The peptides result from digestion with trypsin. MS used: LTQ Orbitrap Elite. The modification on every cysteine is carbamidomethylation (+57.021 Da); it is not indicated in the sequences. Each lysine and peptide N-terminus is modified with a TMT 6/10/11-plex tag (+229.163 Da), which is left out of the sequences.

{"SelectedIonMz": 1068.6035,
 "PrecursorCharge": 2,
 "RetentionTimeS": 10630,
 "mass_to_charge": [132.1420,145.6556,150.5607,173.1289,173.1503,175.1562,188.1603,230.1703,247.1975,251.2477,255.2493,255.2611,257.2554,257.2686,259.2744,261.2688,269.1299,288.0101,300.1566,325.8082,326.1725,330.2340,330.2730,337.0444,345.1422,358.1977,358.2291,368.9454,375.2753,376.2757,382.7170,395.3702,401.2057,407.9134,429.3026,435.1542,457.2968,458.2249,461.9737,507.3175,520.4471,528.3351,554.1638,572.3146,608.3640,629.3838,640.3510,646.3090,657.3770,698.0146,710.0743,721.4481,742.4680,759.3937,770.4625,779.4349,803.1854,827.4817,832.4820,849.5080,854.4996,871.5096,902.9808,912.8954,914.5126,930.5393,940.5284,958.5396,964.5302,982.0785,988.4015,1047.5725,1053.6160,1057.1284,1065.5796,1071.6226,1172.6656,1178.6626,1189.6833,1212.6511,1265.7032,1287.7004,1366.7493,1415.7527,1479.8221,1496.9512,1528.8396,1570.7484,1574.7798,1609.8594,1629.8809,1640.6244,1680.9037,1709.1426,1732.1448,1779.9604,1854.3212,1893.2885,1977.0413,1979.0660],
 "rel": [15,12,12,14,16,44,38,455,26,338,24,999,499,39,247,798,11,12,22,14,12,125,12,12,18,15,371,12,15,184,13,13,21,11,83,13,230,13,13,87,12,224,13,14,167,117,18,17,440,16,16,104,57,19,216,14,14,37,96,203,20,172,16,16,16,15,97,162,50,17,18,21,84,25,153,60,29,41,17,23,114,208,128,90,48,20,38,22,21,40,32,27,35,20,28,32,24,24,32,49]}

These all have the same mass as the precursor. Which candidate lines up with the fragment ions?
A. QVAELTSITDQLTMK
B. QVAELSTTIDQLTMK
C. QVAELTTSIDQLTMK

Choice A, QVAELTSITDQLTMK. Matching b and y ions: 24 for A, 21 for B and 20 for C.

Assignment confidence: secure, 99%
Assigned peaks:
376.2757: y1
507.3175: y2
608.3640: y3
721.4481: y4
849.5080: y5
964.5302: y6
1065.5796: y7
1178.6626: y8
1265.7032: y9
1366.7493: y10
1479.8221: y11
358.2291: b1
457.2968: b2
528.3351: b3
657.3770: b4
770.4625: b5
871.5096: b6
958.5396: b7
1071.6226: b8
1172.6656: b9
1287.7004: b10
1415.7527: b11
1528.8396: b12
1629.8809: b13
832.4820: y5-NH3
1047.5725: y7-H2O
640.3510: b4-NH3
940.5284: b7-H2O
1053.6160: b8-H2O
330.2340: a1
429.3026: a2
629.3838: a4
742.4680: a5
930.5393: a7
300.1566: internal VAE
345.1422: internal TDQ
458.2249: internal ITDQ
230.1703: intact tag